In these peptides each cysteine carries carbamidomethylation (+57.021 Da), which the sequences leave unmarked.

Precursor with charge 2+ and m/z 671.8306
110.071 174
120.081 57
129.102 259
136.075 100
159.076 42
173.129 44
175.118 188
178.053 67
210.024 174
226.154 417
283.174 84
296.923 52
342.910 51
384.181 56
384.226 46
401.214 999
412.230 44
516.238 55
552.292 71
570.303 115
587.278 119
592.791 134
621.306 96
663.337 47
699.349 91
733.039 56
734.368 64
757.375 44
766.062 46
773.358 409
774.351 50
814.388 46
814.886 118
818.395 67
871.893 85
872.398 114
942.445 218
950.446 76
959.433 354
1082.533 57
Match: TGPKWWADPER
Confidence in the match: very strong
Chemical formula: C62H87N17O17 | Monoisotopic mass: 1341.6466 Da | Share of listed intensity explained: 63% | Organism: Trypanosoma cruzi | Measured neutral mass: 1341.647 Da | Order taken from the database: P3-K4, P9-E10
Fragment matches:
175.118  y1
401.214  y3
516.238  y4
587.278  y5
773.358  y6
959.433  y7
592.791  y9(2+)
621.306  y10(2+)
159.076  b2
384.226  b4
570.303  b5
942.445  b8
552.292  b5-H2O
226.154  PK internal
283.174  GPK internal
412.230  PKW internal

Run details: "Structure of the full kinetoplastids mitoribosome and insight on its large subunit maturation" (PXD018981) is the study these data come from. The study covers Leishmania tarentolae and Trypanosoma cruzi cruzi. The proteins underwent trypsin digestion. These spectra were measured on Q Exactive.